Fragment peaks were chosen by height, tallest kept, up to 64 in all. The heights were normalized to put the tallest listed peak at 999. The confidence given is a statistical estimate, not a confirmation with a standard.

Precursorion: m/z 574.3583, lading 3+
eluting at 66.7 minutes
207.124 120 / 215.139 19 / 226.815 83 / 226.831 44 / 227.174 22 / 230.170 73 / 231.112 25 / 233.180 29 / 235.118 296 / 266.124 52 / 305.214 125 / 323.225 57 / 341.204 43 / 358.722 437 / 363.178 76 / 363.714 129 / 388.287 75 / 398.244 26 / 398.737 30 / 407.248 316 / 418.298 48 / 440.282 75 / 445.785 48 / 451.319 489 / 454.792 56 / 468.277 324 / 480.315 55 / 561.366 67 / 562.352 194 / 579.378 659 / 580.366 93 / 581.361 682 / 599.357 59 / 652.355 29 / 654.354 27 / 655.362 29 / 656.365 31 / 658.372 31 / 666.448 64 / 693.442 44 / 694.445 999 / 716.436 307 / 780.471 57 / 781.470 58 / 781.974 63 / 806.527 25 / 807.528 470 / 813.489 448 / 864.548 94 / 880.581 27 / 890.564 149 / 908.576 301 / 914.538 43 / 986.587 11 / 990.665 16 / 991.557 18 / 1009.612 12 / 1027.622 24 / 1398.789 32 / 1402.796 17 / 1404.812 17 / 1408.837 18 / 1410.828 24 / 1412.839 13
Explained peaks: 451.32 = y1+, 579.38 = y2+, 716.44 = y3+, 358.72 = y3++, 813.49 = y4+, 407.25 = y4++, 914.54 = y5+, 1027.62 = y6+, 468.28 = b1+, 581.36 = b2+, 694.45 = b3+, 807.53 = b4+, 908.58 = b5+, 561.37 = y2-H2O+, 562.35 = y2-NH3+, 398.74 = y4-NH3++, 1009.61 = y6-H2O+, 890.56 = b5-H2O+, 440.28 = a1+, 666.45 = a3+, 880.58 = a5+, 207.12 = internal PH-CO, 215.14 = internal LT, 227.17 = internal LL, 235.12 = internal PH, 266.12 = internal HQ, 363.18 = internal PHQ, 305.21 = whole tag
Matches:
1. [TMTpro]-YLLLTPHQK[TMTpro] (high)
Mass error: -0.1 ppm
Explained intensity: 81%
Bonds covered: 8 of 8
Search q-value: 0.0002
From protein: D-alanine--D-alanine ligase (ddl, Q6MQ94)
Residues: 158-166
Taxon: Bdellovibrio bacteriovorus
Precursor neutral mass: 1720.053 Da
Residues whose order the peaks leave open: none

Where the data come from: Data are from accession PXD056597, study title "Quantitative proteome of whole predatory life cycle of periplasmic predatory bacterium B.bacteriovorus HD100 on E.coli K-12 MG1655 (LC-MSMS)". Sampled organism(s): Bdellovibrio bacteriovorus HD100. Peptides were generated by digestion with trypsin. The mass spectrometer used for acquisition was Orbitrap Fusion Lumos.